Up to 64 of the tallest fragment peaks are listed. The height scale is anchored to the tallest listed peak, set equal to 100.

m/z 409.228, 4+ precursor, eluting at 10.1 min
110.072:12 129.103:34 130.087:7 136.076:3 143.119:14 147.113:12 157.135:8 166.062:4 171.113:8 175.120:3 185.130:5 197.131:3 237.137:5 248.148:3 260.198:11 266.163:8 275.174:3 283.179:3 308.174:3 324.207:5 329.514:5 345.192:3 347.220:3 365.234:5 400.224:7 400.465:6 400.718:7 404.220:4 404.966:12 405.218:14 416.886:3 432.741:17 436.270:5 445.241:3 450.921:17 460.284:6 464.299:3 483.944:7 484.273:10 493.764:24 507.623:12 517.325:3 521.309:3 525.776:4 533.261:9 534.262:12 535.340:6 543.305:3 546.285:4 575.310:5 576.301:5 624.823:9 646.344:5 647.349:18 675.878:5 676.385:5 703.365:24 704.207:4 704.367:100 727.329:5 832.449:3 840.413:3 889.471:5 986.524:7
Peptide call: KEKPTADKREEFR
Match confidence: 90%
Lower-ranked matches: -
Chemical formula: C70H116N22O23 | Matched intensity: 12% | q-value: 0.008 | Source protein: CRISPR-associated protein Cmr1 (DEACI_0434, A0A8S0Y046) | Taxon: Acididesulfobacillus acetoxydans | Residues whose order the peaks leave open: K1-K3, A6-D7, K8-F12
Fragment assignments:
110.072 12 ?
129.103 34 ?
130.087 7 ?
136.076 3 ?
143.119 14 ?
147.113 12 ?
157.135 8 ?
166.062 4 ?
171.113 8 ?
175.120 3 y1
185.130 5 ?
197.131 3 ?
237.137 5 ?
248.148 3 ?
260.198 11 ?
266.163 8 ?
275.174 3 ?
283.179 3 ?
308.174 3 ?
324.207 5 ?
329.514 5 ?
345.192 3 ?
347.220 3 ?
365.234 5 ?
400.224 7 ?
400.465 6 ?
400.718 7 ?
404.220 4 ?
404.966 12 p-NH3^4+
405.218 14 p-NH3^4+ isotope
416.886 3 y10^3+
432.741 17 y6^2+
436.270 5 ?
445.241 3 ?
450.921 17 ?
460.284 6 ?
464.299 3 ?
483.944 7 ?
484.273 10 ?
493.764 24 ?
507.623 12 ?
517.325 3 ?
521.309 3 ?
525.776 4 y8^2+
533.261 9 ?
534.262 12 ?
535.340 6 ?
543.305 3 ?
546.285 4 ?
575.310 5 ?
576.301 5 y9^2+
624.823 9 y10^2+
646.344 5 ?
647.349 18 ?
675.878 5 ?
676.385 5 ?
703.365 24 ?
704.207 4 ?
704.367 100 ?
727.329 5 ?
832.449 3 ?
840.413 3 ?
889.471 5 ?
986.524 7 ?
Probably mixed in: LAVHKVPGKEDAELK, charge 4, m/z 409.24; its peaks: 147.113 y1, 185.130 b2, 260.198 y2, 460.284 y4, 575.310 y5, 832.449 y7, 889.471 y8, 986.524 y9

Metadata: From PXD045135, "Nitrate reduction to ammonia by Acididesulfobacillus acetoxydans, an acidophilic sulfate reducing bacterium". The material is from Acididesulfobacillus acetoxydans. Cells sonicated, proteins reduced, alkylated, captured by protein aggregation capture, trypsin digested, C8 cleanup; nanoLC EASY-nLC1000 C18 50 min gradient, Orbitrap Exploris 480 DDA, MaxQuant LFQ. The sample: strain: DSM 29876; material: cells; medium: anoxic basal medium with glycerol and yeast extract; time: mid-exponential phase; treatment: sulfate as electron acceptor (20 mM sulfate). Cleaved with trypsin. Fragmentation was carried out by HCD, with Orbitrap Exploris 480 as the instrument.